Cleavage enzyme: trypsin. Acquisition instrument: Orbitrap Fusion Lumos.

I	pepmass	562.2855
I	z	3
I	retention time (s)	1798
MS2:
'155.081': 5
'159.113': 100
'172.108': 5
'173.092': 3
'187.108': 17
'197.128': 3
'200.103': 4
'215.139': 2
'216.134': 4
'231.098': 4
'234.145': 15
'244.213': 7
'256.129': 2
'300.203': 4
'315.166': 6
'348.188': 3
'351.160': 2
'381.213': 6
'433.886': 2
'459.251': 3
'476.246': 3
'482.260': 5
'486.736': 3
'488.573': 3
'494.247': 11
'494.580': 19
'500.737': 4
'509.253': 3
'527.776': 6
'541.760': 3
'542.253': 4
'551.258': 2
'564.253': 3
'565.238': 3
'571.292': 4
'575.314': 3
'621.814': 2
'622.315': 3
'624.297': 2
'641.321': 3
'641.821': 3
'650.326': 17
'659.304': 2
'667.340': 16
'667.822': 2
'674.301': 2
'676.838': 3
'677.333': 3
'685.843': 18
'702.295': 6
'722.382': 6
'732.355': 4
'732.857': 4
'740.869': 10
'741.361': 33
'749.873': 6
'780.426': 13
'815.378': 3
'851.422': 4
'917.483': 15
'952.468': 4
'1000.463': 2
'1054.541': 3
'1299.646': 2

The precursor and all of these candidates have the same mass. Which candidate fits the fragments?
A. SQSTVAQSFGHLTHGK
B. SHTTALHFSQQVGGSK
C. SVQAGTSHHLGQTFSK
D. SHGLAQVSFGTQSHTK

C, namely SVQAGTSHHLGQTFSK.

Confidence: almost certain
Annotated peaks:
| m/z | ion |
|---|---|
| 159.113 | a2 |
| 172.108 | int. QA-CO |
| 187.108 | b2 |
| 200.103 | int. QA |
| 216.134 | y2-H2O |
| 234.145 | y2 |
| 315.166 | b3 |
| 381.213 | y3 |
| 482.260 | y4 |
| 527.776 | y9++ |
| 571.292 | y10++ |
| 621.814 | y11++ |
| 622.315 | y11++ isotope |
| 641.321 | y12-H2O++ |
| 641.821 | y12-H2O++ isotope |
| 650.326 | y12++ |
| 667.340 | y6 |
| 676.838 | y13-H2O++ |
| 677.333 | y13-NH3++ |
| 685.843 | y13++ |
| 740.869 | y14-H2O++ |
| 741.361 | y14-NH3++ |
| 749.873 | y14++ |
| 780.426 | y7 |
| 917.483 | y8 |
| 1054.541 | y9 |
| 1299.646 | y12 |